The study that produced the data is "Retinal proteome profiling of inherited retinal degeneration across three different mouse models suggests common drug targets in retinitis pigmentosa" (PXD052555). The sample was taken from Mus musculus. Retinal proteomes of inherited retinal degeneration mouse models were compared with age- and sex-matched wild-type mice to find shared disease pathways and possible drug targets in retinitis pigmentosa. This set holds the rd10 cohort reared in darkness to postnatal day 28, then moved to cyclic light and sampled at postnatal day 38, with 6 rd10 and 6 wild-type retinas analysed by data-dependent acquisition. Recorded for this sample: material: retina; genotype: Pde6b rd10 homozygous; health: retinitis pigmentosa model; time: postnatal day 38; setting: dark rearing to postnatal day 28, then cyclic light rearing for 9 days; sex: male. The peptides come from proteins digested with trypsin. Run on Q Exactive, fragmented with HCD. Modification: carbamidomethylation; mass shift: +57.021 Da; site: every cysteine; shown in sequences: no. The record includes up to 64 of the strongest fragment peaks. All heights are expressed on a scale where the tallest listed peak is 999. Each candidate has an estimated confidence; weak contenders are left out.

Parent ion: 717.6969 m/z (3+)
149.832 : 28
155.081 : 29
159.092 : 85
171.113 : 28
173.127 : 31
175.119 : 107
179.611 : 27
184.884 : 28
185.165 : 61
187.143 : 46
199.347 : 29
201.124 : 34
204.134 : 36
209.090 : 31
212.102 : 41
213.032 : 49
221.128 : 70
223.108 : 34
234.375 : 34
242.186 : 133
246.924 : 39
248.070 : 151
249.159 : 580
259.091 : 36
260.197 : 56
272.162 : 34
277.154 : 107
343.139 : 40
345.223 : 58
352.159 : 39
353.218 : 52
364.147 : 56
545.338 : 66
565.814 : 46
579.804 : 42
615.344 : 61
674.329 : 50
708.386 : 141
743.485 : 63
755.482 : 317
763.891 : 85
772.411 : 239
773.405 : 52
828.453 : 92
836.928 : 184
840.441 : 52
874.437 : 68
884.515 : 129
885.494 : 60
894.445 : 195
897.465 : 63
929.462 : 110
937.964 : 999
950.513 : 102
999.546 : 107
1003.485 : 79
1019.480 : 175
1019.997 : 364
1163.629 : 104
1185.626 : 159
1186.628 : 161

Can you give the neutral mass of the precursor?
The calculation (m/z − 1.00728) × 3 returns 2150.069 Da.

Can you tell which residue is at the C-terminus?
The residue is arginine (R).

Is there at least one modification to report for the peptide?
Modifications to report: none.

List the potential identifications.
LYSDEQWVEVERTEVLR
Probability correct: 0.99
Competing matches: -

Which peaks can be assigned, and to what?
159.09 (imm W), 175.12 (y1), 249.16 (a2), 277.15 (b2), 565.81 (y9++), 615.34 (y10++), 708.39 (y11++), 763.89 (y12-NH3++), 772.41 (y12++), 836.93 (y13++), 894.45 (y14++), 929.46 (y15-NH3++), 937.96 (y15++)
Likely co-fragmented peptide: SCWDEPLSIAVR/2 at m/z 716.85, with 248.07 (b2), 345.22 (y3), 545.34 (y5), 884.52 (y8), 999.55 (y9), 1185.63 (y10)